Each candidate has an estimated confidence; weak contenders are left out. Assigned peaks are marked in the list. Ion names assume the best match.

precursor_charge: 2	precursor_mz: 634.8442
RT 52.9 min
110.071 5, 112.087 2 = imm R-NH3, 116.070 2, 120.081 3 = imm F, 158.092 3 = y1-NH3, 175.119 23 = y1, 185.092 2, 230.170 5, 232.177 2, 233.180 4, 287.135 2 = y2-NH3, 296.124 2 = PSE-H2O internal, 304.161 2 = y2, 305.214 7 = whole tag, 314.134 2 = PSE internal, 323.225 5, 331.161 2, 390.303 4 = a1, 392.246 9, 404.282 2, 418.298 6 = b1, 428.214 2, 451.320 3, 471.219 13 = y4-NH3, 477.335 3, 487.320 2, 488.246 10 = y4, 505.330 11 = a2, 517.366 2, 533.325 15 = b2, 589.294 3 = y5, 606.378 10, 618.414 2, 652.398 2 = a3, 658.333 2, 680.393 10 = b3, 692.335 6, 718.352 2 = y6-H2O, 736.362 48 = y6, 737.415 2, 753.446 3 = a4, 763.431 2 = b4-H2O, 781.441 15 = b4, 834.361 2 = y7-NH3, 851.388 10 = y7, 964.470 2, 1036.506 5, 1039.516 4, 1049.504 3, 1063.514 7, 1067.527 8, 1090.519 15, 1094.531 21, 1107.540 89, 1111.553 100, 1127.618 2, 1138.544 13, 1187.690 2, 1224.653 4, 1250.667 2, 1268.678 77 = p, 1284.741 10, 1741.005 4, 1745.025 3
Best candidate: (tmtpro)-IDFTPSER
Probability correct: 99%
Elemental formula: C50[13C]7H90N12[15N]2O18
Mass error: +0.4 ppm
Matched intensity: 43%
Bonds covered: 6 of 7
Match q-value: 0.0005
From protein: Vacuolar protein sorting-associated protein 18 homolog (Vps18, F7F0E9)
Position in protein: 49-56
Taxon: Rattus norvegicus
Precursor neutral mass: 1267.674 Da

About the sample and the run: Taxon: Rattus norvegicus. Sample details: material: hippocampus; time: aged (70 weeks old at start); tmt mix: ethanol gavage and water gavage rats; fraction: 23. The peptides result from digestion with trypsin. The instrument in this experiment was Q Exactive HF.